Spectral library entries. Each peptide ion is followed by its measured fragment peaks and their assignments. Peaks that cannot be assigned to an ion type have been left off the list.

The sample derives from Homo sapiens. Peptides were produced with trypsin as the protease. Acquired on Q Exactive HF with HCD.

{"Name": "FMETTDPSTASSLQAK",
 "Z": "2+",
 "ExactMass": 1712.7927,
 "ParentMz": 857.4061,
 "msms": {"989.527": [100, "y10"], "251.122": [59, "a2"], "279.116": [36, "b2"], "1104.554": [26, "y11"], "408.159": [20, "b3"], "1205.603": [20, "y12"], "120.081": [15, "imm F"], "1306.647": [14, "y13"], "633.361": [11, "y6"], "1435.700": [11, "y14"], "704.397": [9, "y7"], "546.326": [8, "y5"], "261.090": [7, "int. ME"], "218.151": [7, "y2"], "892.473": [7, "y9"], "346.208": [7, "y3"], "509.210": [6, "b4"], "805.446": [6, "y8"], "213.087": [6, "int. DP"], "707.271": [6, "b6-H2O"], "185.093": [6, "int. PS"], "314.135": [5, "int. TDP"], "344.126": [5, "int. MET-H2O"], "447.173": [5, "int. ETTD"], "362.139": [5, "int. MET"], "459.295": [5, "y4"], "296.125": [5, "int. TDP-H2O"], "495.266": [5, "y10^2"], "231.098": [4, "int. ET"], "129.103": [4, "y1-H2O"], "147.113": [4, "y1"], "592.244": [4, "b5-H2O"], "329.182": [4, "y3-NH3"], "104.054": [4, "imm M"], "491.197": [4, "b4-H2O"], "725.282": [4, "b6"], "971.512": [3, "y10-H2O"], "328.198": [3, "y3-H2O"], "1418.679": [3, "y14-NH3"], "300.119": [3, "int. DPS"], "130.086": [3, "y1-NH3"], "1417.680": [3, "y14-H2O"], "233.096": [3, "int. ME-CO"]}}
Match confidence: firm

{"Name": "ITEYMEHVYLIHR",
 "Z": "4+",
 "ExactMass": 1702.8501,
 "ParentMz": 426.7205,
 "msms": {"136.076": [100, "imm Y"], "175.119": [77, "y1"], "701.410": [68, "y5"], "110.072": [44, "imm H"], "680.847": [40, "y10^2"], "800.479": [37, "y6"], "102.056": [36, "imm E"], "312.179": [31, "y2"], "469.277": [29, "y7^2"], "538.349": [28, "y4"], "197.129": [19, "b2-H2O"], "599.312": [18, "y9^2"], "187.144": [18, "a2"], "937.544": [17, "y7"], "104.053": [17, "imm M"], "1066.582": [13, "y8"], "533.791": [13, "y8^2"], "398.150": [10, "int. MEH"], "561.212": [10, "int. YMEH"], "745.366": [9, "y11^2"]}}
Match confidence: firm

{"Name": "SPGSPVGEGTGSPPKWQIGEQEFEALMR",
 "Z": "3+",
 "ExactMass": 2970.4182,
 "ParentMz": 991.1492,
 "msms": {"1322.651": [100, "y11"], "1209.563": [74, "y10"], "980.491": [67, "y16^2 13C"], "329.145": [56, "b4"], "1322.144": [52, "y24^2"], "979.989": [51, "y16^2"], "242.113": [32, "b3"], "323.209": [31, "int. PPK"], "1224.092": [31, "y22^2"], "311.134": [28, "b4-H2O"], "1450.716": [24, "y12"], "985.481": [23, "prec-NH3^3"], "1013.453": [23, "b12"], "157.098": [22, "a2"], "185.092": [21, "b2"], "1131.053": [20, "y20^2"], "1023.499": [20, "y8"], "1636.790": [20, "y13"], "995.445": [17, "b12-H2O"], "175.119": [17, "y1"], "525.271": [17, "b6"], "224.103": [16, "b3-H2O"], "301.151": [16, "a4"], "750.428": [16, "int. PPKWQI"], "1313.645": [12, "y24-NH3^2"], "1273.606": [12, "y23^2"], "159.092": [11, "imm W"], "1152.533": [11, "y9"], "169.134": [11, "int. PV-CO"], "1394.188": [11, "y26^2"], "120.082": [10, "imm F"], "383.192": [10, "int. PVGE"], "1052.008": [10, "y18^2"], "1195.572": [10, "y21^2"], "619.331": [9, "y5"], "962.143": [9, "y27^3"], "766.395": [9, "y6"], "895.438": [9, "y7"], "197.129": [8, "int. PV"], "693.320": [8, "b8-H2O"], "711.332": [8, "b8"]}}
Match confidence: firm

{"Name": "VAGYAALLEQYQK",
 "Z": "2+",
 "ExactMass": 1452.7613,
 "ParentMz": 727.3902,
 "msms": {"129.103": [100, "y1-H2O"], "136.076": [84, "imm Y"], "171.113": [71, "b2"], "992.546": [70, "y8"], "1063.583": [69, "y9"], "228.135": [67, "b3"], "808.421": [61, "y6"], "147.113": [57, "y1"], "921.503": [51, "y7"], "292.131": [50, "int. AGY"], "143.118": [49, "a2"], "695.336": [44, "y5"], "1283.672": [37, "y11"], "438.234": [33, "y3"], "102.056": [32, "imm E"], "566.289": [24, "y4"], "101.071": [23, "imm Q"], "130.086": [23, "y1-NH3"]}}
Match confidence: firm